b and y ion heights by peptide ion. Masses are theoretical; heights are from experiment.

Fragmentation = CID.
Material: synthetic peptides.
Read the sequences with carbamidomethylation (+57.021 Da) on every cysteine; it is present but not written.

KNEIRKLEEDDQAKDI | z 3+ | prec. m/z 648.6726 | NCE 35
243.145	21	b(2)
247.129	86	y(2)
345.177	11	y(6)²⁺
372.188	43	b(3)
375.224	54	y(3)
385.238	11	b(6)²⁺
441.780	21	b(7)²⁺
446.261	43	y(4)
485.272	21	b(4)
506.301	86	b(8)²⁺
570.822	64	b(9)²⁺
574.320	172	y(5)
588.275	64	y(10)²⁺
628.336	247	b(10)²⁺
641.373	21	b(5)
685.849	204	b(11)²⁺
689.346	97	y(6)
730.373	54	y(12)²⁺
749.878	204	b(12)²⁺
769.468	32	b(6)
785.397	999	b(13)²⁺
786.915	172	y(13)²⁺
804.373	64	y(7)
849.444	547	b(14)²⁺
851.436	183	y(14)²⁺
882.552	11	b(7)
906.958	97	b(15)²⁺
908.458	537	y(15)²⁺
933.416	32	y(8)
1062.459	11	y(9)
1370.691	21	b(11)

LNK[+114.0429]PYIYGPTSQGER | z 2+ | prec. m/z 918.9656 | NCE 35
361.183	40	y(3)
470.272	579	b(3)
489.242	50	y(4)
532.282	10	b(8)²⁺
554.275	10	y(10)²⁺
567.325	10	b(4)
576.274	60	y(5)
631.332	10	b(10)²⁺
635.807	20	y(11)²⁺
674.848	20	b(11)²⁺
677.321	10	y(6)
684.333	40	y(12)²⁺
730.388	90	b(5)
767.388	10	b(13)²⁺
774.374	160	y(7)
805.402	519	y(13)²⁺
831.396	629	y(8)
831.910	250	b(14)²⁺
843.472	330	b(6)
862.424	460	y(14)²⁺
994.459	599	y(9)
1006.536	310	b(7)
1063.557	80	b(8)
1107.543	150	y(10)
1261.658	20	b(10)
1270.606	50	y(11)
1348.690	20	b(11)
1367.659	999	y(12)
1476.748	100	b(12)
1662.812	30	b(14)

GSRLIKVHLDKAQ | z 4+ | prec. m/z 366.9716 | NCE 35
147.076	20	y(1)
218.114	10	y(2)
287.663	140	y(5)²⁺
297.856	70	b(8)³⁺
301.162	20	b(3)
335.550	20	b(9)³⁺
346.208	40	y(3)
351.213	230	y(9)³⁺
356.193	100	y(6)²⁺
373.893	100	b(10)³⁺
388.908	10	y(10)³⁺
405.727	40	y(7)²⁺
414.246	60	b(4)
416.591	30	b(11)³⁺
440.270	100	b(12)³⁺
440.942	60	y(11)³⁺
446.280	999	b(8)²⁺
461.235	200	y(4)
469.775	170	y(8)²⁺
502.822	20	b(9)²⁺
526.317	30	y(9)²⁺
527.330	40	b(5)
560.335	60	b(10)²⁺
574.320	50	y(5)
624.383	10	b(11)²⁺

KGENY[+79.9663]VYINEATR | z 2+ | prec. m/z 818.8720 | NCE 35
276.167	20	y(2)
315.166	50	b(3)
347.204	170	y(3)
429.209	30	b(4)
476.246	130	y(4)
524.231	20	b(8)²⁺
590.289	679	y(5)
645.774	90	b(10)²⁺
661.792	20	y(10)²⁺
672.239	150	b(5)
681.292	10	b(11)²⁺
703.373	470	y(6)
726.314	40	y(11)²⁺
731.816	60	b(12)²⁺
754.825	240	y(12)²⁺
771.307	370	b(6)
866.437	999	y(7)
934.371	210	b(7)
965.505	470	y(8)
1047.455	300	b(8)
1161.498	100	b(9)
1208.535	200	y(9)
1290.540	160	b(10)
1322.578	340	y(10)
1361.577	80	b(11)
1451.620	10	y(11)
1462.625	40	b(12)
1508.642	330	y(12)

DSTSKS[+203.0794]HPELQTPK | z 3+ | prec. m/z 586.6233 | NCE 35
244.166	30	y(2)
406.729	50	y(7)²⁺
519.241	390	b(5)
522.236	30	b(8)²⁺
684.362	30	y(10)²⁺
757.852	10	b(12)²⁺
778.402	999	y(12)²⁺
812.451	20	y(7)

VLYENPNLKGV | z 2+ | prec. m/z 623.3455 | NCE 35
213.160	170	b(2)
303.203	320	y(3)
376.223	130	b(3)
416.287	120	y(4)
435.738	50	y(8)²⁺
505.266	220	b(4)
517.269	999	y(9)²⁺
530.330	60	y(5)
536.295	90	b(9)²⁺
564.806	380	b(10)²⁺
573.811	210	y(10)²⁺
627.382	50	y(6)
716.361	10	b(6)
741.425	480	y(7)
830.404	80	b(7)
870.468	350	y(8)
943.488	490	b(8)
1033.531	819	y(9)
1071.583	130	b(9)
1128.605	40	b(10)
1146.615	20	y(10)

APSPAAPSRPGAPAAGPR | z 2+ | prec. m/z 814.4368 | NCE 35
256.129	31	b(3)
272.172	10	y(2)
329.193	31	y(3)
353.182	42	b(4)
400.230	31	y(4)
424.219	62	b(5)
466.751	21	b(10)²⁺
475.270	21	y(10)²⁺
495.256	94	b(6)
567.312	104	y(12)²⁺
568.320	135	y(6)
602.831	114	y(13)²⁺
638.349	21	y(14)²⁺
639.357	42	y(7)
650.344	10	b(15)²⁺
678.855	291	b(16)²⁺
679.341	31	b(8)
686.876	468	y(15)²⁺
696.379	62	y(8)
727.381	42	b(17)²⁺
730.392	864	y(16)²⁺
778.918	739	y(17)²⁺
793.432	999	y(9)
835.442	229	b(9)
932.495	52	b(10)
949.533	21	y(10)
989.516	42	b(11)
1036.565	10	y(11)
1060.553	166	b(12)
1133.617	73	y(12)
1157.606	21	b(13)
1204.655	21	y(13)
1228.643	73	b(14)
1299.680	125	b(15)
1356.702	114	b(16)
1372.744	21	y(15)
1453.755	94	b(17)
1459.776	187	y(16)

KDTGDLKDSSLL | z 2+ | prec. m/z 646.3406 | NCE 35
244.129	200	b(2)
245.186	160	y(2)
345.177	80	b(3)
402.198	40	b(4)
419.250	80	y(4)
437.219	80	b(8)²⁺
445.745	80	y(8)²⁺
474.256	40	y(9)²⁺
480.735	80	b(9)²⁺
517.225	679	b(5)
524.251	160	b(10)²⁺
534.277	80	y(5)
580.793	799	b(11)²⁺
582.293	120	y(11)²⁺
630.309	679	b(6)
662.372	200	y(6)
758.404	400	b(7)
775.456	999	y(7)
873.431	360	b(8)
890.483	80	y(8)
947.504	120	y(9)
960.463	160	b(9)
1047.495	160	b(10)
1048.552	559	y(10)
1160.579	40	b(11)
1163.579	400	y(11)

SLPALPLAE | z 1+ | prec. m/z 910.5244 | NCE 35
369.213	40	b(4)
429.234	989	y(4)
482.297	210	b(5)
542.318	110	y(5)
579.350	30	b(6)
692.434	80	b(7)
710.408	999	y(7)
763.471	390	b(8)

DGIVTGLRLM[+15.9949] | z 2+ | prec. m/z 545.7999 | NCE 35
166.053	30	y(1)
279.137	180	y(2)
286.140	549	b(3)
385.208	330	b(4)
403.234	110	y(7)²⁺
435.238	320	y(3)
459.776	120	y(8)²⁺
463.277	10	b(9)²⁺
486.256	260	b(5)
488.286	70	y(9)²⁺
605.344	579	y(5)
656.361	230	b(7)
706.392	999	y(6)
805.460	809	y(7)
812.462	260	b(8)
925.547	140	b(9)

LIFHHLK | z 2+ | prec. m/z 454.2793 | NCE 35
147.113	30	y(1)
227.175	160	b(2)
260.197	50	y(2)
324.684	10	b(5)²⁺
341.195	350	y(5)²⁺
374.244	30	b(3)
381.227	50	b(6)²⁺
397.256	220	y(3)
511.303	50	b(4)
534.315	150	y(4)
648.362	110	b(5)
681.383	999	y(5)
761.446	150	b(6)
794.467	30	y(6)

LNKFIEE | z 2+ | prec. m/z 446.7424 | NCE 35
148.060	360	y(1)
228.134	330	b(2)
277.103	330	y(2)
308.694	20	b(5)²⁺
333.179	110	y(5)²⁺
356.229	110	b(3)
373.216	220	b(6)²⁺
390.187	679	y(3)
503.298	120	b(4)
537.255	190	y(4)
616.382	659	b(5)
665.350	999	y(5)
745.424	849	b(6)
779.393	490	y(6)

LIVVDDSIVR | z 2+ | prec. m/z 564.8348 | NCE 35
227.175	266	b(2)
326.244	200	b(3)
425.312	67	b(4)
451.751	133	y(8)²⁺
589.330	67	y(5)
704.357	400	y(6)
803.426	533	y(7)
902.494	999	y(8)

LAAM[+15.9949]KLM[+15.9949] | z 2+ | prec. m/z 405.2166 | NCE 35
166.053	30	y(1)
185.128	360	b(2)
256.166	50	b(3)
279.137	20	y(2)
313.156	559	y(5)²⁺
348.675	220	y(6)²⁺
531.296	10	b(5)
554.268	150	y(4)
625.305	999	y(5)
644.380	60	b(6)
696.342	180	y(6)